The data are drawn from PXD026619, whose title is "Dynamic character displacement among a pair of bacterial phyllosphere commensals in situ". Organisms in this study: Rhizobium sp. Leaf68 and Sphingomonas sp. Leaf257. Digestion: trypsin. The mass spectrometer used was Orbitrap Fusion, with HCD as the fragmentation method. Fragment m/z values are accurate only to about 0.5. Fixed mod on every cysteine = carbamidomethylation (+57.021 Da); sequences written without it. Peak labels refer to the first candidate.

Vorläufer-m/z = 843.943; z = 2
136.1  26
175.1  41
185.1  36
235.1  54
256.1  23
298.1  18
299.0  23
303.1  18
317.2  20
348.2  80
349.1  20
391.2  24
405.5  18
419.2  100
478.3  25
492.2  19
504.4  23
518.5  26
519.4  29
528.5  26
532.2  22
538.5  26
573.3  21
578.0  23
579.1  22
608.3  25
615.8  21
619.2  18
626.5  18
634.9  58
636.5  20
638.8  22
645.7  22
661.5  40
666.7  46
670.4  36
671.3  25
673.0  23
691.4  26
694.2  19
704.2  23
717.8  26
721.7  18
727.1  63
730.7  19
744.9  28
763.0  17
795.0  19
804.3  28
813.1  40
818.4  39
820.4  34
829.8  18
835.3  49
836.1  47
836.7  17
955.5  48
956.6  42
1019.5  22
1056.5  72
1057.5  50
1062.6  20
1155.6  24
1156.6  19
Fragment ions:
y1	175.1
b2	235.1
y3	317.2
b3	348.2
a4	391.2
b4	419.2
y8(2+)	478.3
b9(2+)	492.2
a5	504.4
b5	532.2
y5	573.3
y11(2+)	634.9
y12(2+)	670.4
y13(2+)	727.1
y7	818.4
precursor-18(2+)	835.3
y8	955.5
y9	1056.5
y9 iso1	1057.5
y10	1155.6
y10 iso1	1156.6
Match: YAIAIVTHNMQQAAR (firm)
Formula: C73H119N23O21S
Monoisotopic mass: 1685.8672 Da
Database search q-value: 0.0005